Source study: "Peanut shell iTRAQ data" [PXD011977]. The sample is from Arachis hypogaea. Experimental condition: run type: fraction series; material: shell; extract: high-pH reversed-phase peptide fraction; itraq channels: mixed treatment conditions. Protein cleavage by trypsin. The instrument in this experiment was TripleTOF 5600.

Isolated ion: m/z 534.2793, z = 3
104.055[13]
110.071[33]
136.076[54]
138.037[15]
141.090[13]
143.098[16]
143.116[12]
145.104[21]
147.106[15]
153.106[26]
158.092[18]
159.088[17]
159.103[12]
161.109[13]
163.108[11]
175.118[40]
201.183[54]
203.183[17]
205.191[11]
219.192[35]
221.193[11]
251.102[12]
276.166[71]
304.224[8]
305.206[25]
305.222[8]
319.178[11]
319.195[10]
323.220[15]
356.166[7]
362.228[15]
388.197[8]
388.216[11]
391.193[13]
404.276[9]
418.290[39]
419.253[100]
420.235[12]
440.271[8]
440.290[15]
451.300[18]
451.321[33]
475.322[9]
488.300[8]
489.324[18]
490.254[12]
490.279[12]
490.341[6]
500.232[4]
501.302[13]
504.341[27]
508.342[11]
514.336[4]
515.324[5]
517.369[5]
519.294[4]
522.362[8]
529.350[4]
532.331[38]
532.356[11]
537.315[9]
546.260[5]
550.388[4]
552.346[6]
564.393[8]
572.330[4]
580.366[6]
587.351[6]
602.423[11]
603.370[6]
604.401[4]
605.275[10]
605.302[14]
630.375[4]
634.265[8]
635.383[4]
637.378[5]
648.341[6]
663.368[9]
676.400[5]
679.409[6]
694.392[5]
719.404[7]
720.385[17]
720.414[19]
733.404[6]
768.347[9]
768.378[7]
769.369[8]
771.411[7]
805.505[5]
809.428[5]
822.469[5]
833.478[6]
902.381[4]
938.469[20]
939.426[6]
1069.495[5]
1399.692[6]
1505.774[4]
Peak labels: 175.118: y1 +R | 276.166: y2 +T | 391.193: y3 +D | 490.254: y4 +V | 768.347: y6 +YD | 938.469: y8 +GI | 1069.495: y9 +M | 419.253: b1 +(itraq8)-N | 532.331: b2 +I | 663.368: b3 +M | 720.414: b4 +G | 833.478: b5 +I | 158.092: y1-NH3 | 514.336: b2-H2O | 504.341: a2 | 635.383: a3 | 104.055: M immonium | 136.076: Y immonium
Top hit: (itraq8)-NIMGIYDVDTR (high, 99%)
Mods: an iTRAQ 8-plex tag on the N-terminus
Calculated mass: 1599.8233 Da
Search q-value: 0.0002
From protein: Carbamoyl phosphate synthase small chain, chloroplastic (Ahy_A10g048554, A0A445B5D2)
Residues: 154-164
Organism: Arachis hypogaea
Neutral mass: 1599.816 Da
Residues whose order the peaks leave open: Y6-D7